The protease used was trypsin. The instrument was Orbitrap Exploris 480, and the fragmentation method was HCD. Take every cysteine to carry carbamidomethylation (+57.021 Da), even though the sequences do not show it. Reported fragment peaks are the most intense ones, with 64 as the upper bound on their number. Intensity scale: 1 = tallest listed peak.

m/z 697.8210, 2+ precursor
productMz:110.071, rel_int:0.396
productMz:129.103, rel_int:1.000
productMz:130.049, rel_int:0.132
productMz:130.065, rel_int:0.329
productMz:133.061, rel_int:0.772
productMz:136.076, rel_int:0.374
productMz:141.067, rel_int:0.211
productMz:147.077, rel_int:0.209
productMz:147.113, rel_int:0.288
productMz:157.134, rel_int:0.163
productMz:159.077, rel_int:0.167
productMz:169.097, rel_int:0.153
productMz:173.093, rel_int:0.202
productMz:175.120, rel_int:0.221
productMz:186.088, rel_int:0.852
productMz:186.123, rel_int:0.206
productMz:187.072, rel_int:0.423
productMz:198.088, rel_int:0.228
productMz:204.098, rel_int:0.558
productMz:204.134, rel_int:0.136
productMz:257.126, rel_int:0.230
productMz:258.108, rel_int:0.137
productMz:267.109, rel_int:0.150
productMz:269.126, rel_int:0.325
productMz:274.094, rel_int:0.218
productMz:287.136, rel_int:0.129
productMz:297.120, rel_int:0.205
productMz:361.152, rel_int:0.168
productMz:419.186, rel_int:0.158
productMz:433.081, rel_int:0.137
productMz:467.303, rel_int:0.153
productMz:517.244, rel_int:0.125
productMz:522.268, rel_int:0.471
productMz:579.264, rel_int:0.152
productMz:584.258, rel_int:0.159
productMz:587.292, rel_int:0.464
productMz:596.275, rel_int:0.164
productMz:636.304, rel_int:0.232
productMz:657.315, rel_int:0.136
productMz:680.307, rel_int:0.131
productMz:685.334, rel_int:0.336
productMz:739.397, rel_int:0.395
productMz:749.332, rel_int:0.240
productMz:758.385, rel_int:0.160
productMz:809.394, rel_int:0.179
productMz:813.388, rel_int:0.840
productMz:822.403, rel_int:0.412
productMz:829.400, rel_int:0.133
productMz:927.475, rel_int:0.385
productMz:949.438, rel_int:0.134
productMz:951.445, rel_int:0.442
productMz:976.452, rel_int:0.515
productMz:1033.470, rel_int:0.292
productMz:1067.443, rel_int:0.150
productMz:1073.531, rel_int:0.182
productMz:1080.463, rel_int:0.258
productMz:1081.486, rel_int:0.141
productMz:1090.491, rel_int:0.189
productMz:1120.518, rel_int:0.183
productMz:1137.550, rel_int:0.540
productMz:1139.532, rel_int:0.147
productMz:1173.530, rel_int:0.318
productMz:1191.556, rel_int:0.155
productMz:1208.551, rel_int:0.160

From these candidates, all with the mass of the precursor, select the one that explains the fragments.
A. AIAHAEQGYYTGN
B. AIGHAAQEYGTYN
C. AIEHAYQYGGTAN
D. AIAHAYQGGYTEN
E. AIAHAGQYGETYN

It is C, AIEHAYQYGGTAN. The b and y ions that match come to 1 for A, 1 for B, 13 for C, 1 for D and 1 for E.

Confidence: firm
Peak identities: {"y1": 133.061, "y2": 204.098, "y5": 419.186, "y10": 1081.486, "b5": 522.268, "b6": 685.334, "b7": 813.388, "b8": 976.452, "b9": 1033.470, "b9++": 517.244, "b10": 1090.491, "b11": 1191.556, "b11++": 596.275, "y2-H2O": 186.088, "y2-NH3": 187.072, "y3-H2O": 287.136, "b11-H2O": 1173.530, "a2": 157.134, "imm. H": 110.071, "imm. Y": 136.076}